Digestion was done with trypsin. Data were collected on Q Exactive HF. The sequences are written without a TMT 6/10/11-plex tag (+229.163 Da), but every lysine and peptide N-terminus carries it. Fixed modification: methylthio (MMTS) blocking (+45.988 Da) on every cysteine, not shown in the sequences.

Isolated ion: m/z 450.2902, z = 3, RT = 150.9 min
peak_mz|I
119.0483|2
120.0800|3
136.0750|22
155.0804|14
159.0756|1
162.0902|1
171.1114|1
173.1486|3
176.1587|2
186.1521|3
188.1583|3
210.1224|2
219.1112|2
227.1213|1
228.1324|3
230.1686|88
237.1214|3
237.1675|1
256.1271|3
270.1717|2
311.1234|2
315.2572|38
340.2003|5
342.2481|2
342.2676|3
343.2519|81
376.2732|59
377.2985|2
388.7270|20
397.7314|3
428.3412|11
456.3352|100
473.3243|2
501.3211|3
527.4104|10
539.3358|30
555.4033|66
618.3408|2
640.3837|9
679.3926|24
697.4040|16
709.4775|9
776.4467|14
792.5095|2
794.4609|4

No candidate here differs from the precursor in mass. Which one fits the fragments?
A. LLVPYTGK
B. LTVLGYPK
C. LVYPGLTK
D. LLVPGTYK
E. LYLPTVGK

It is D, LLVPGTYK.

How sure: 99%
Ion assignments: 136.0750 is imm Y, 155.0804 is PG internal, 159.0756 is GT internal, 230.1686 is intact tag, 256.1271 is PGT internal, 270.1717 is y(2)++, 315.2572 is a(1), 340.2003 is y(4)-H2O++, 343.2519 is b(1), 376.2732 is y(1), 388.7270 is y(5)-H2O++, 397.7314 is y(5)++, 428.3412 is a(2), 456.3352 is b(2), 527.4104 is a(3), 539.3358 is y(2), 555.4033 is b(3), 640.3837 is y(3), 679.3926 is y(4)-H2O, 697.4040 is y(4), 709.4775 is b(5), 776.4467 is y(5)-H2O, 792.5095 is b(6)-H2O, 794.4609 is y(5)